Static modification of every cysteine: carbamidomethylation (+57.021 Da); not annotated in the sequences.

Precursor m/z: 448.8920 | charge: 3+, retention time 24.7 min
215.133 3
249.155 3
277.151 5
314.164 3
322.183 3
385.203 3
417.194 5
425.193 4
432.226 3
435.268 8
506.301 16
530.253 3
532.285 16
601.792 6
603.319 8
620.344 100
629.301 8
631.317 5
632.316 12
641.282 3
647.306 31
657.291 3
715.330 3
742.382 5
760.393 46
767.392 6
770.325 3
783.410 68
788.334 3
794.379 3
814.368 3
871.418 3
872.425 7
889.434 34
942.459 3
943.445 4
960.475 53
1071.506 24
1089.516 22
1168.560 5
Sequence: AALEAELDTFHK
Certainty: very high, 99%
Elemental formula: C60H93N15O20
Theoretical neutral mass: 1343.6721 Da
Share of listed intensity explained: 49%
Cleavages seen: 7 of 11
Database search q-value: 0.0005
From protein: FAD/NAD(P)-binding domain-containing protein (PDIGIT_LOCUS12401, A0A9W4UP32)
Protein's organism: Periconia digitata
Neutral mass: 1343.654 Da
Peak labels:
  385.203 b4
  532.285 y4
  601.792 y10^2
  629.301 y5-18
  647.306 y5
  742.382 y6-18
  760.393 y6
  871.418 y7-18
  872.425 y7-17
  889.434 y7
  942.459 y8-18
  943.445 y8-17
  960.475 y8
  1071.506 y9-18
  1089.516 y9

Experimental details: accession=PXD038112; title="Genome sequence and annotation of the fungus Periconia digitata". Sample organism: Periconia digitata. Experimental condition: strain: Y3 (CNCM I-4278); material: mycelium. The protease used was trypsin. Acquisition was done on timsTOF Pro.